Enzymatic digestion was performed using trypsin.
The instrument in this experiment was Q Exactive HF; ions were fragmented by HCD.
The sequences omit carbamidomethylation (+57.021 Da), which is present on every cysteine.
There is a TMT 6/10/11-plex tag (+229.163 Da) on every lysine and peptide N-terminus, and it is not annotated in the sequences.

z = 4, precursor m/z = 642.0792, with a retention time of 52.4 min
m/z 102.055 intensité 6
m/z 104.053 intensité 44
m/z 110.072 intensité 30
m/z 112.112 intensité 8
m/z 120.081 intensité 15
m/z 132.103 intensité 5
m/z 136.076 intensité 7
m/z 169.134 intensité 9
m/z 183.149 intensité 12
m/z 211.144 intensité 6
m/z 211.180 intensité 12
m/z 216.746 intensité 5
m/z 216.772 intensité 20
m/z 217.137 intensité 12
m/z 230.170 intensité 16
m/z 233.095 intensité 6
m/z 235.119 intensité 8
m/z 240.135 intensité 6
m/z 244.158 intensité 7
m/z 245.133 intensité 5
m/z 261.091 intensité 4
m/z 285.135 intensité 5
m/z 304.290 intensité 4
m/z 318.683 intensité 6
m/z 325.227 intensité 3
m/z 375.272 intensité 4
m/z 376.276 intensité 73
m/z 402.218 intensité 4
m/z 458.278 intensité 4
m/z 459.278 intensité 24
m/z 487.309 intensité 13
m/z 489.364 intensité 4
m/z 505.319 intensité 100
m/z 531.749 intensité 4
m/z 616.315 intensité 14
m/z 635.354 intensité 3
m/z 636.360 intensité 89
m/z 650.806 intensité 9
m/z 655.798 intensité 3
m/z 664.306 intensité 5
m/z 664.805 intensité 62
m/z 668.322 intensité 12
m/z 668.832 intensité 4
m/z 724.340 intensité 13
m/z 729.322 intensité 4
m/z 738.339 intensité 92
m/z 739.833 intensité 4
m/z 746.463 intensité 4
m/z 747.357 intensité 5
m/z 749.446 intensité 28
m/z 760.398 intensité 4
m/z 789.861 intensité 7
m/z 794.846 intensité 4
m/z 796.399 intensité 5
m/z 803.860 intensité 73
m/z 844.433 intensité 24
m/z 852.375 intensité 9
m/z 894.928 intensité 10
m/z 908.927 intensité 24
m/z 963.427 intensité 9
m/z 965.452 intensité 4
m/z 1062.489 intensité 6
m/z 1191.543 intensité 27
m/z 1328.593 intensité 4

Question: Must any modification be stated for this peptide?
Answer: No reportable modification.

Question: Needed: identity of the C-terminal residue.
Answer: Lysine, K.

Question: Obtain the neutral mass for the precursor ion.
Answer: Subtract 1.00728 from the m/z and multiply the result by 4: 2564.288 Da.

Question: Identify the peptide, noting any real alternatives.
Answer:
1. GDVDMSEVEHFMPILMEK (confidence 0.99)

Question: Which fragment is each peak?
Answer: 102.055 [immonium E]; 104.053 [immonium M]; 110.072 [immonium H]; 120.081 [immonium F]; 183.149 [int(PI-CO)]; 211.144 [int(PI)]; 217.137 [int(LM-CO)]; 230.170 [whole tag]; 233.095 [int(ME-CO)]; 244.158 [y2-H2O++]; 245.133 [int(LM)]; 261.091 [int(ME)]; 285.135 [int(HF)]; 318.683 [y3++]; 376.276 [y1]; 402.218 [b2]; 487.309 [y2-H2O]; 505.319 [y2]; 616.315 [b4]; 636.360 [y3]; 655.798 [b10-H2O++]; 664.805 [b10++]; 738.339 [b11++]; 747.357 [b5]; 749.446 [y4]; 794.846 [b12-H2O++]; 803.860 [b12++]; 908.927 [b14++]; 963.427 [b7]; 1062.489 [b8]; 1191.543 [b9]; 1328.593 [b10]

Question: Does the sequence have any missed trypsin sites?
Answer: Missed cleavages: none.

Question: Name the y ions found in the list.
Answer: y1, y2, y3 and y4.

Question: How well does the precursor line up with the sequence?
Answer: The theoretical m/z is 642.0755, which gives an error of +5.7 ppm.

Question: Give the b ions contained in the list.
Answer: b2, b4, b5, b7, b8, b9, b10, b11, b12 and b14.